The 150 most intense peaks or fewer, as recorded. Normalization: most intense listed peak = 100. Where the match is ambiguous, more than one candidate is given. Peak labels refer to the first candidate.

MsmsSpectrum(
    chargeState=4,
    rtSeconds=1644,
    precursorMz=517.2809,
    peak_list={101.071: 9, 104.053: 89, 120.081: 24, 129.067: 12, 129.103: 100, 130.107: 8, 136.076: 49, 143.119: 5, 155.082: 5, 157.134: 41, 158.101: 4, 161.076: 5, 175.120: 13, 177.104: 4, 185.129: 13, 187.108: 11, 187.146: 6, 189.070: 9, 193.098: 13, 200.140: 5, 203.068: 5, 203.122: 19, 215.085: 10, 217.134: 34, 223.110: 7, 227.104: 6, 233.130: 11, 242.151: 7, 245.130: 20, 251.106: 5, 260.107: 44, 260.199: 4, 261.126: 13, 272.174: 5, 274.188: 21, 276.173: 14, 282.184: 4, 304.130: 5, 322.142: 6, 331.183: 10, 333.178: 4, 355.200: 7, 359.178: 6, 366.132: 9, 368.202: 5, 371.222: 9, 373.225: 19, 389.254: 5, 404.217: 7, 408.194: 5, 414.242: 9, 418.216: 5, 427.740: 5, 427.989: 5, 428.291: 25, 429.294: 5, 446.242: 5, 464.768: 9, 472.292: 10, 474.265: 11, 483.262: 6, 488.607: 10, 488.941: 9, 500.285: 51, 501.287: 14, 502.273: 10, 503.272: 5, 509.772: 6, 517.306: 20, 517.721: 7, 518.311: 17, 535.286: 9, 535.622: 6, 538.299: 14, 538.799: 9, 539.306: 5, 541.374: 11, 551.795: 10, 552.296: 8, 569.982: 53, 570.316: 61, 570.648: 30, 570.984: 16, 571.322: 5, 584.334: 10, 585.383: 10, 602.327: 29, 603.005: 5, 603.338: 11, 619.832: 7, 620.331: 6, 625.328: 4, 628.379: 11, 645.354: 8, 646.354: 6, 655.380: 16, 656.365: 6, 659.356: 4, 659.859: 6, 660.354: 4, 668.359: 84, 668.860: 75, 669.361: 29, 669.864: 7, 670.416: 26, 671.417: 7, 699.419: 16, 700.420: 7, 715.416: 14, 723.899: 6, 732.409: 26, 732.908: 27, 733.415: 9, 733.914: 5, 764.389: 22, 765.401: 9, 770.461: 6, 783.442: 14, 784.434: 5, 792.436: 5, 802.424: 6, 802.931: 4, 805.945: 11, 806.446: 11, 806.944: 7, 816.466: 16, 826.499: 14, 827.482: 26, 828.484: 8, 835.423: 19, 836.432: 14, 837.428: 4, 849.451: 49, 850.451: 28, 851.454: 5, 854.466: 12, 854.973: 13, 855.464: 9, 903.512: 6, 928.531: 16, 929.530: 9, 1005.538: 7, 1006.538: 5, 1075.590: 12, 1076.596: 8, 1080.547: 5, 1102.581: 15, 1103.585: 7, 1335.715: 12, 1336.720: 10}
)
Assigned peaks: {"175.120": "y_1+ +R", "274.188": "y_2+ +V", "500.285": "y_4+ +PE", "628.379": "y_5+ +K", "699.419": "y_6+ +A", "770.461": "y_7+ +A", "827.482": "y_8+ +G", "414.242": "y_8++", "928.531": "y_9+ +T", "464.768": "y_9++", "1075.590": "y_10+ +F", "538.299": "y_10++", "619.832": "y_11++ +Y", "1335.715": "y_12+ +P", "668.359": "y_12++", "732.409": "y_13++ +K", "488.607": "y_13+++", "805.945": "y_14++ +F", "854.466": "y_15++ +P", "569.982": "y_15+++", "603.005": "y_16+++ +V", "129.067": "b_2+ +AG", "260.107": "b_3+ +M", "359.178": "b_4+ +V", "483.262": "y_4-NH3+", "659.356": "y_12-H2O++", "723.899": "y_13-NH3++", "101.071": "a_2+", "331.183": "a_4+", "161.076": "internal GM-CO", "189.070": "internal GM", "200.140": "internal AK", "217.134": "internal PF-CO", "227.104": "internal PE", "233.130": "internal PY-CO", "245.130": "internal PF", "261.126": "internal PY", "276.173": "internal FK", "355.200": "internal KPE", "373.225": "internal PFK", "408.194": "internal PYF", "472.292": "internal VPFK", "104.053": "immonium M", "120.081": "immonium F", "136.076": "immonium Y", "488.941": "y_13+++ iso1", "501.287": "y_4+ iso1", "538.799": "y_10++ iso1", "539.306": "y_10++ iso2", "570.316": "y_15+++ iso1", "570.648": "y_15+++ iso2", "570.984": "y_15+++ iso3", "603.338": "y_16+++ iso1", "620.331": "y_11++ iso1", "659.859": "y_12-H2O++ iso1", "668.860": "y_12++ iso1", "669.361": "y_12++ iso2", "669.864": "y_12++ iso3", "700.420": "y_6+ iso1", "732.908": "y_13++ iso1", "733.415": "y_13++ iso2", "733.914": "y_13++ iso3", "806.446": "y_14++ iso1", "806.944": "y_14++ iso2", "828.484": "y_8+ iso1", "854.973": "y_15++ iso1", "929.530": "y_9+ iso1", "1076.596": "y_10+ iso1", "1336.720": "y_12+ iso1"}
Leading candidate: AGMVPFKPYFTGAAKPEVR, 99%
Elemental formula: C97H148N24O24S | Error: +6.1 ppm | Explained intensity: 57% | From protein: Alanine--tRNA ligase (alaS, A0A1M6ID53) | Residues: 40-58 | Precursor neutral mass: 2065.094 Da | Termini: one end was not made by the enzyme

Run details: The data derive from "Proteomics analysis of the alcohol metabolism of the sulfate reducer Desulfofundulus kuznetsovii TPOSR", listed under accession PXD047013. The sample derives from Desulfofundulus sp. TPOSR. Sample details: strain: TPOSR (DSM 110707); genome: GCF_011393055.1; material: cells; treatment: lactate (20 mM) as electron donor; time: mid-exponential phase. Proteins were proteolysed with trypsin. Instrument and fragmentation method: Orbitrap Exploris 480, HCD.